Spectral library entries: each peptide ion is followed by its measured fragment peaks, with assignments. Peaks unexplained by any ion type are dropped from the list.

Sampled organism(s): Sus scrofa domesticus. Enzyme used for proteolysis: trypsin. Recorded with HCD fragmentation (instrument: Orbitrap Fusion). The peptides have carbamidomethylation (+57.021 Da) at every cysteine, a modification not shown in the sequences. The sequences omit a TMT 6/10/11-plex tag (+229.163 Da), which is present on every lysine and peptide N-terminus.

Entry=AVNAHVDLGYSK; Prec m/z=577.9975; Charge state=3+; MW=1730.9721
(110.071, 999) H immonium,
(136.075, 106) Y immonium,
(230.170, 869) whole tag,
(301.207, 102) b(1),
(361.711, 322) b(5)^2,
(376.275, 272) y(1),
(463.308, 274) y(2),
(468.758, 321) b(7)^2,
(514.318, 296) b(3),
(557.360, 253) a(4),
(585.355, 980) b(4),
(626.368, 104) y(3),
(683.391, 390) y(4),
(796.475, 198) y(5),
(911.500, 228) y(6)
Assignment confidence: 0.99

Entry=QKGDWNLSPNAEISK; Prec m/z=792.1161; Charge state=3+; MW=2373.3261
(212.103, 171) int(PN),
(230.170, 961) whole tag,
(283.140, 96) int(PNA),
(358.229, 79) b(1),
(376.276, 463) y(1),
(412.183, 95) int(PNAE),
(444.271, 698) b(4)^2,
(463.308, 496) y(2),
(537.311, 119) b(5)^2,
(576.392, 367) y(3),
(594.332, 999) b(6)^2,
(650.874, 367) b(7)^2,
(685.385, 178) b(8)-H2O^2,
(694.390, 407) b(8)^2,
(705.434, 213) y(4),
(776.472, 203) y(5),
(786.443, 120) parent-NH3^3,
(799.938, 85) b(10)^2,
(887.536, 130) b(4),
(890.514, 108) y(6),
(987.566, 539) y(7),
(1074.600, 179) y(8),
(1187.660, 134) b(6)
Assignment confidence: 0.99

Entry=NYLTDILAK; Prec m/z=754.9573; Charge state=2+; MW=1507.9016
(136.076, 86) Y immonium,
(230.170, 999) whole tag,
(316.217, 111) a(1),
(344.213, 324) b(1),
(376.275, 569) y(1),
(447.313, 303) y(2),
(479.283, 126) a(2),
(507.276, 316) b(2),
(560.396, 246) y(3),
(620.360, 181) b(3),
(673.480, 331) y(4),
(746.451, 127) parent-NH3^2,
(788.503, 96) y(5),
(836.433, 514) b(5),
(889.554, 92) y(6),
(949.516, 152) b(6),
(1062.598, 110) b(7)
Assignment confidence: 0.99

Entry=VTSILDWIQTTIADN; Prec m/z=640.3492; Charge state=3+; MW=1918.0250
(133.060, 540) y(1),
(159.091, 411) W immonium,
(230.170, 999) whole tag,
(231.061, 157) y(2)-NH3,
(248.087, 175) y(2),
(329.238, 286) b(1),
(517.316, 414) b(3),
(630.400, 595) b(4),
(743.485, 584) b(5),
(858.512, 584) b(6),
(1044.593, 310) b(7)
Assignment confidence: 0.99

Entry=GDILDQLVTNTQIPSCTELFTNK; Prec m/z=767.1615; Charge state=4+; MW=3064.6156
(101.071, 142) Q immonium,
(120.080, 624) F immonium,
(201.123, 129) int(VT),
(216.097, 166) int(TN),
(230.170, 817) whole tag,
(244.092, 242) int(DQ),
(376.275, 999) y(1),
(490.318, 358) y(2),
(515.301, 356) b(3),
(575.212, 159) int(PSCTE),
(591.366, 629) y(3),
(628.385, 287) b(4),
(738.434, 429) y(4),
(743.413, 452) b(5),
(851.516, 188) y(5),
(871.471, 625) b(6),
(984.554, 454) b(7),
(1083.623, 292) b(8)
Assignment confidence: 0.99